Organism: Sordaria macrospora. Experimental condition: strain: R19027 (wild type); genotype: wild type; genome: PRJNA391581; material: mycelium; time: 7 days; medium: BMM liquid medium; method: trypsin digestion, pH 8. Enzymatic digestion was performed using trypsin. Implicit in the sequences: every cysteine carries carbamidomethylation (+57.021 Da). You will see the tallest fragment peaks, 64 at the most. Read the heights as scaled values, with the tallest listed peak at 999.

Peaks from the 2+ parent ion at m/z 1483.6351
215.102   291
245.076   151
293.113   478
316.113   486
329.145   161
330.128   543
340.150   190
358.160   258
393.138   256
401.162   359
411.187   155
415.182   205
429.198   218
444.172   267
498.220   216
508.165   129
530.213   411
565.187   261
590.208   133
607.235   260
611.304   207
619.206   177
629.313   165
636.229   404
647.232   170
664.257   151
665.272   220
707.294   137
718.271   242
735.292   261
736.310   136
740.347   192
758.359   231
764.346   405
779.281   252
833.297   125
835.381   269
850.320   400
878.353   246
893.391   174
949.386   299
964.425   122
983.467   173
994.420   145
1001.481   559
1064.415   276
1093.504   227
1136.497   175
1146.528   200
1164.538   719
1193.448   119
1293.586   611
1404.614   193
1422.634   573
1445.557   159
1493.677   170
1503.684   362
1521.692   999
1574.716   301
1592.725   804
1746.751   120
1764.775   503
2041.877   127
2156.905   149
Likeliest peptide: EDLASLEKDYEEVAGDYNDVDVDAEY
Estimated confidence: 99%
Formula: C127H184N28O54
Theoretical neutral mass: 2965.2513 Da
Protein: Tubulin alpha chain (SMACR_04628, A0A8S9A4Y9)
Species: Sordaria macrospora
Peaks accounted for: 1521.692 = b(13), 1592.725 = b(14), 1164.538 = b(10), 1293.586 = b(11), 1422.634 = b(12), 1001.481 = b(9), 330.128 = internal DVD, 1764.775 = b(16), 316.113 = internal DAE, 293.113 = y(2)-H2O, 1503.684 = b(13)-H2O, 1574.716 = b(14)-H2O, 215.102 = internal DV, 444.172 = internal NDVD, 358.160 = b(3), 393.138 = internal DYN, 758.359 = b(7), 429.198 = b(4), 498.220 = b(5)-H2O, 611.304 = b(6)-H2O, 415.182 = internal VDAE, 1146.528 = b(10)-H2O, 1404.614 = b(12)-H2O, 740.347 = b(7)-H2O, 340.150 = b(3)-H2O, 983.467 = b(9)-H2O, 629.313 = b(6), 329.145 = internal NDV, 1445.557 = y(13), 411.187 = b(4)-H2O, 245.076 = b(2), 2156.905 = b(19), 508.165 = internal DYND, 2041.877 = b(18), 964.425 = b(17)^2, 1746.751 = b(16)-H2O